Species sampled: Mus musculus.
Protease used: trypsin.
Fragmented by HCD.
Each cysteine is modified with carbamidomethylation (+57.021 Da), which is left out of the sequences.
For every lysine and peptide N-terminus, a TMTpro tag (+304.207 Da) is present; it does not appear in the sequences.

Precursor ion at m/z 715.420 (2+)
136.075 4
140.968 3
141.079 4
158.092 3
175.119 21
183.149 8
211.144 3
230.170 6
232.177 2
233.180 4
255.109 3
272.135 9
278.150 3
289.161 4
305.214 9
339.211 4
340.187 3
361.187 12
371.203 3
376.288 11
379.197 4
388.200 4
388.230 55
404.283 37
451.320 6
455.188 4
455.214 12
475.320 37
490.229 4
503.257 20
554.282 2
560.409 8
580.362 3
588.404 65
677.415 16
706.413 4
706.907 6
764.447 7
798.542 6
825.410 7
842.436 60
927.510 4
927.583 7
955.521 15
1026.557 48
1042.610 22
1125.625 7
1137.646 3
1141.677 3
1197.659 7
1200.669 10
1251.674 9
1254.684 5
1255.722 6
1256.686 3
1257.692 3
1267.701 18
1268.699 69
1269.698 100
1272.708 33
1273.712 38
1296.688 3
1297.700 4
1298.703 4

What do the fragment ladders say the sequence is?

With m/z 715.420 and charge 2+, the precursor has a neutral mass of 1428.825 Da.

Beginning at water plus a proton (19.018), read the y ions from the C-terminus:
y1 175.119: +156.101 = R
y2 289.161: +114.042 = N
y3 388.230: +99.069 = V
y4 503.257: +115.027 = D
y 842.436: +339.179 = a gap, not read here
y 955.521: +113.085 = L/I
y 1026.557: +71.036 = A
Intact peptide (MH+) less the final y ion: 403.28 = V with the terminal +304.21

The b series is read from the N-terminus and starts from a proton (1.007):
b1 404.283: +403.276 = V with the terminal +304.21
b2 475.320: +71.037 = A
b3 588.404: +113.084 = L/I
b5 798.542: +210.138 = a mass that would fit L/I + P
b6 927.583: +129.041 = E
b7 1042.610: +115.027 = D
b8 1141.677: +99.067 = V
b9 1255.722: +114.045 = N
What is left from the last b ion to MH+ less water: 156.10 = R

Result: VAL{210.138}EDVNR, incomplete where a mass is shown. Any L could be I.

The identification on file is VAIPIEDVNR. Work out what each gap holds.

210.138 Da is PI, whose residues add up to 210.137.
The whole peptide comes to 1428.826 Da, against 1428.825 measured.

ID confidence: near certain
Fragment matches:
158.092	y1-17
175.119	y1
183.149	int(IP-28)
211.144	int(IP)
272.135	y2-17
289.161	y2
305.214	intact tag
340.187	int(PIE)
371.203	y3-17
376.288	a1
388.230	y3
404.283	b1
455.214	int(PIED)
475.320	b2
503.257	y4
554.282	int(PIEDV)
560.409	a3
588.404	b3
706.413	prec-18^2
706.907	prec-17^2
798.542	b5
825.410	y7-17
842.436	y7
927.583	b6
955.521	y8
1026.557	y9
1042.610	b7
1141.677	b8
1255.722	b9